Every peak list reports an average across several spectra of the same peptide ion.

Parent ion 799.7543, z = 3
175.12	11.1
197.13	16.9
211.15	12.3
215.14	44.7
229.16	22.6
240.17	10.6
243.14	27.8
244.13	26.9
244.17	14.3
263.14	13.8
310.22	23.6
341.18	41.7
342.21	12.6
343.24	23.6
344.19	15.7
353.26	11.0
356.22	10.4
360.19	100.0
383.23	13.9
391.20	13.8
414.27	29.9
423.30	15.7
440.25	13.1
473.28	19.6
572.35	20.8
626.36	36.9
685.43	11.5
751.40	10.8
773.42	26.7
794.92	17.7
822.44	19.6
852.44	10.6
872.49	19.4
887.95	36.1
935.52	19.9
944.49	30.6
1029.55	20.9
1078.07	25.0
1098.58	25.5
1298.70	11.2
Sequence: ELPGLIADGRDMGTVVFPDAPVK 99%
Theoretical neutral mass: 2396.2410 Da; Matched intensity: 44%; Cleavages seen: 10 of 22; Taxon: Escherichia coli
Peak identities:
PV internal: 197.13
LP internal: 211.15
a2: 215.14
y2-NH3: 229.16
b2: 243.14
y3: 343.24
y4: 414.27
y6: 626.36
y7: 773.42
y15++: 794.92
y8: 872.49
y17++: 887.95
y18++: 944.49
y20++: 1029.55
y21++: 1078.07

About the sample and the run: Taxon: Escherichia coli. Dissociation method: HCD.